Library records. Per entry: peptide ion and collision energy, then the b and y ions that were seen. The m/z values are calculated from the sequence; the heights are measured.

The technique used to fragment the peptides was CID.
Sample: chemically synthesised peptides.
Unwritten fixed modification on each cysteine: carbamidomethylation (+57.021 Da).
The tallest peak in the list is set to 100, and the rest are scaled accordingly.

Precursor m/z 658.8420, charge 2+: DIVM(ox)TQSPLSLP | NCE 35
229.118	15	b2
229.155	15	y2
316.187	4	y3
328.187	8	b3
429.271	6	y4
475.222	20	b4
526.324	21	y5
576.270	12	b5
613.356	84	y6
704.328	50	b6
741.414	6	y7
791.360	17	b7
842.462	12	y8
888.413	1	b8
989.497	15	y9
1001.497	17	b9
1088.529	25	b10
1088.566	25	y10
1201.613	100	b11
1201.650	100	y11

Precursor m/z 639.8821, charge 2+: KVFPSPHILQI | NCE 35
228.171	2	b2
260.160	5	y2
280.166	1	b5(2+)
312.197	1	y5(2+)
373.245	6	y3
375.239	12	b3
397.221	6	b7(2+)
404.240	1	y7(2+)
452.766	2	y8(2+)
453.763	9	b8(2+)
472.292	1	b4
486.329	2	y4
510.305	13	b9(2+)
526.300	4	y9(2+)
559.324	8	b5
574.335	100	b10(2+)
623.388	2	y5
656.377	1	b6
720.440	11	y6
793.436	11	b7
807.472	2	y7
904.525	34	y8
906.520	25	b8
1019.604	32	b9
1051.594	18	y9
1147.662	1	b10
1150.662	7	y10

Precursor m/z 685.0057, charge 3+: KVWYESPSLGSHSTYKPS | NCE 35
203.103	8	y2
228.171	3	b2
247.634	1	y4(2+)
289.160	1	b4(2+)
298.158	1	y5(2+)
331.198	4	y3
397.198	4	b6(2+)
410.203	7	y7(2+)
414.250	7	b3
453.719	5	y8(2+)
482.230	5	y9(2+)
489.240	2	b8(2+)
494.261	3	y4
545.782	4	b9(2+)
574.293	12	b10(2+)
577.313	15	b4
582.288	11	y11(2+)
595.309	11	y5
617.809	15	b11(2+)
630.815	11	y12(2+)
674.331	39	y13(2+)
706.356	11	b5
729.854	14	b13(2+)
738.852	17	y14(2+)
780.378	7	b14(2+)
793.388	8	b6
819.400	10	y7
820.384	35	y15(2+)
861.910	16	b15(2+)
890.441	6	b7
906.432	21	y8
913.423	100	y16(2+)
925.957	63	b16(2+)
962.957	71	y17(2+)
963.453	44	y9
974.484	9	b17(2+)
977.473	6	b8
1076.537	2	y10
1090.557	7	b9
1147.578	4	b10
1163.569	2	y11
1234.610	4	b11
1260.622	5	y12
1347.654	2	y13
1371.669	1	b12
1458.701	1	b13
1476.697	1	y14
1559.749	1	b14
1639.760	1	y15
1722.812	1	b15

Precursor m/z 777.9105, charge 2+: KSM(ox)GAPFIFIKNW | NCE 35
216.134	1	b2
319.140	21	y2
363.170	5	b3
368.178	1	b7(2+)
410.739	1	y6(2+)
420.191	1	b4
424.720	1	b8(2+)
447.235	31	y3
484.274	1	y7(2+)
491.228	16	b5
498.255	8	b9(2+)
554.797	5	b10(2+)
560.319	18	y4
568.319	1	y9(2+)
588.281	2	b6
596.829	1	y10(2+)
618.844	10	b11(2+)
670.347	1	y11(2+)
675.866	100	b12(2+)
707.388	26	y5
713.863	7	y12(2+)
735.349	12	b7
820.472	10	y6
848.433	44	b8
967.540	3	y7
995.502	45	b9
1064.593	33	y8
1108.586	77	b10
1135.630	2	y9
1192.651	3	y10
1236.681	31	b11
1339.687	2	y11
1350.724	1	b12
1426.719	6	y12

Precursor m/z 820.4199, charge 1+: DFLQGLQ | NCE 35
260.160	1	y2
263.103	1	b2
317.182	1	y3
376.187	4	b3
445.241	11	y4
504.245	11	b4
558.325	12	y5
561.267	10	b5
674.351	100	b6
705.393	6	y6